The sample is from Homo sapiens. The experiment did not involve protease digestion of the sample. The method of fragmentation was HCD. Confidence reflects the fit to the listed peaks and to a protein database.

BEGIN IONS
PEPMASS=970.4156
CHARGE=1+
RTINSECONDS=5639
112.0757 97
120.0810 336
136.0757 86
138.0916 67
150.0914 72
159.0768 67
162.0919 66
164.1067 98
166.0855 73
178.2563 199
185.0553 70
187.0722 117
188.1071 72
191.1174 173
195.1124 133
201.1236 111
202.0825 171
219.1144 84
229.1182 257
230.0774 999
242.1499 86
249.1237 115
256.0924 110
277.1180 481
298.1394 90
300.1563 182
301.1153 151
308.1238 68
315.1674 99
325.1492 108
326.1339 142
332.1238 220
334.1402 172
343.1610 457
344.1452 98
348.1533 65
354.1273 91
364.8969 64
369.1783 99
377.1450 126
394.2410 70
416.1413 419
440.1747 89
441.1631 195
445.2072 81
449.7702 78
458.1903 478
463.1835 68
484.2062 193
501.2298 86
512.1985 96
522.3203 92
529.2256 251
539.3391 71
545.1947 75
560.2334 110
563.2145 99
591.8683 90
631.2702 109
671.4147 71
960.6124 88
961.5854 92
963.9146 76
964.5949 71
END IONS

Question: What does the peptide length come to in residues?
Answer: Length: 8 residues.

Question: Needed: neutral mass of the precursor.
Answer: Multiplying (m/z − 1.00728) by 1 gives a neutral mass of 969.408 Da.

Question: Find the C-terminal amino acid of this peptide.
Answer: That is phenylalanine (F).

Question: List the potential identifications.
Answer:
  NDIDAFEF - 98%

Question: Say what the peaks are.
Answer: 230.0774 b2, 277.1180 y2-H2O, 458.1903 b4, 343.1610 b3, 120.0810 immonium F, 529.2256 b5, 441.1631 b4-NH3, 300.1563 int. IDA, 334.1402 int. DAF, 202.0825 a2, 315.1674 a3, 344.1452 int. DID, 512.1985 b5-NH3, 440.1747 b4-H2O, 501.2298 a5, 166.0855 y1, 463.1835 int. DAFE, 348.1533 int. AFE

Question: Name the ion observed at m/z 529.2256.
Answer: m/z 529.2256: b5, the first 5 residues (NDIDA), charge 1+.